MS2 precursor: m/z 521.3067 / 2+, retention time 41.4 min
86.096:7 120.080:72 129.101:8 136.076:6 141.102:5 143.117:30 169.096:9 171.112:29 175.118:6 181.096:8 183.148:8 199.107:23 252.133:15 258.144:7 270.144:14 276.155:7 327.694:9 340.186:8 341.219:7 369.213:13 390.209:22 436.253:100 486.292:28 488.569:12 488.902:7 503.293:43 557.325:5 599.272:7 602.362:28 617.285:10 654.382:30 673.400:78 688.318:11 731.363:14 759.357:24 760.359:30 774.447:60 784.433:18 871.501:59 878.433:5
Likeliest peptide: AVPTAVLSGAR - firm, 99%
Modified residues: none
Molecular formula: C45H80N14O14
Calculated mass: 1040.5978 Da
Matched intensity: 62%
Bonds covered: 7 of 10
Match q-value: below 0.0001
From protein: non-specific serine/threonine protein kinase (ROP33, S8GP43)
Location: 387-397
Precursor neutral mass: 1040.599 Da
Order taken from the database: A1-V2, S8-A10
Fragment ions:
* 86.096 = Imm-L/I
* 143.117 = a2
* 171.112 = b2
* 175.118 = y1
* 181.096 = PT-H2O internal
* 199.107 = PT internal
* 252.133 = PTA-H2O internal
* 258.144 = LSG internal
* 270.144 = PTA internal
* 341.219 = a4
* 369.213 = b4
* 390.209 = y4
* 436.253 = y9 2+
* 503.293 = y5
* 602.362 = y6
* 673.400 = y7
* 774.447 = y8
* 871.501 = y9

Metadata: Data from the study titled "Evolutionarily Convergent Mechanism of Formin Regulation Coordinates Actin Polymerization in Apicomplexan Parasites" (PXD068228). Source species: Toxoplasma gondii ME49. Recorded for this sample: strain: ME49; extract: in-gel tryptic digest. Peptides were produced with trypsin as the protease. Instrument for these spectra: Orbitrap Eclipse.